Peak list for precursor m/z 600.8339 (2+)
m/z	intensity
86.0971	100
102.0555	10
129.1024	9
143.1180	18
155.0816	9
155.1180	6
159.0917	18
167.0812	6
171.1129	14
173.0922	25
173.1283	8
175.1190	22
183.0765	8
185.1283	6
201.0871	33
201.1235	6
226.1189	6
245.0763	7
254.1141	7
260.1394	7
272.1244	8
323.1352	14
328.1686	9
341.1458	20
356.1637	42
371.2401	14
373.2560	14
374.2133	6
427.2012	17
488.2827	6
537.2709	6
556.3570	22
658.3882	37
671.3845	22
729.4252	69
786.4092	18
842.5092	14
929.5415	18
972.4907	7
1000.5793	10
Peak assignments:
y1: 175.1190
y3: 373.2560
y4: 488.2827
y6: 658.3882
y7: 729.4252
y8: 842.5092
y9: 929.5415
y10: 1000.5793
b2: 201.0871
b3: 272.1244
b2-18: 183.0765
b3-18: 254.1141
b4-18: 341.1458
a1: 102.0555
a2: 173.0922
internal-GL-28: 143.1180
internal-GL: 171.1129
internal-SI-28: 173.1283
internal-IA: 185.1283
internal-SI: 201.1235
imm(L/I): 86.0971
ID: EAASIAGLDVVR (confident)
Calculated mass: 1199.6510 Da; Error: +1.9 ppm; Matched intensity: 65%; Bonds covered: 8 of 11; Protein: DnaK family protein (MXAN_7025, Q1CWT5); Protein's organism: Myxococcus xanthus; Residues whose order the peaks leave open: E1-A2, G7-L8

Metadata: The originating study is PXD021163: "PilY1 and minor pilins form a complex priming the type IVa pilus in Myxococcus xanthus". Derived from Myxococcus xanthus DK 1622. Conditions of this sample: strain: DK1622 derivative. The protease used was trypsin. Instrument of acquisition: Q Exactive.